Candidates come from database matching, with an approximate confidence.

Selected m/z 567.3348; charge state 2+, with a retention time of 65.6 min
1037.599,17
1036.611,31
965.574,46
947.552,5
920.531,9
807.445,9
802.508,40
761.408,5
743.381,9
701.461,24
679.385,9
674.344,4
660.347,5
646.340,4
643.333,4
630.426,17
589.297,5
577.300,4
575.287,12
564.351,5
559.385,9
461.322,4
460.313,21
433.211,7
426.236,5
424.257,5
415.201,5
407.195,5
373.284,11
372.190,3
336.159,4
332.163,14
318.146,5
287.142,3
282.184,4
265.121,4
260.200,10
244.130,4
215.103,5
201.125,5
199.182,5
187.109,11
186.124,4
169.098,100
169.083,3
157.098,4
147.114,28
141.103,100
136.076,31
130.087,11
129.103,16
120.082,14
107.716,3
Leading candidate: PAYTAAVSLLK
Estimated probability: 99%
PTMs: none
Molecular formula: C53H88N12O15
Calculated mass: 1132.6492 Da
Intensity explained: 80%
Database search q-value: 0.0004
From protein: Altered inheritance of mitochondria protein 41, mitochondrial (AIM41, Q12032)
Position in protein: 23-33
Protein's organism: Saccharomyces cerevisiae
Peptide ends: one end was not made by the enzyme
Residues the ladder does not order: none
Peak assignments: {"y1": 147.114, "y2": 260.200, "y3": 373.284, "y4": 460.313, "y5": 559.385, "y6": 630.426, "y7": 701.461, "y8": 802.508, "y9": 965.574, "y10": 1036.611, "b2": 169.098, "b3": 332.163, "b4": 433.211, "b6": 575.287, "y1-H2O": 129.103, "y1-NH3": 130.087, "b4-H2O": 415.201, "b8-H2O": 743.381, "a2": 141.103, "internal VS": 187.109, "internal SL": 201.125, "internal TAA": 244.130, "internal YT": 265.121, "internal AYT-H2O": 318.146, "internal AYT": 336.159, "internal AYTA": 407.195, "Imm-Y": 136.076}

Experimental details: Sample species: Saccharomyces cerevisiae. Sample details: material: mitochondria; genotype: fmp40 deletion; method: Orbitrap Exploris 480, DDA positive mode. Digested with trypsin. Spectra were acquired by HCD fragmentation.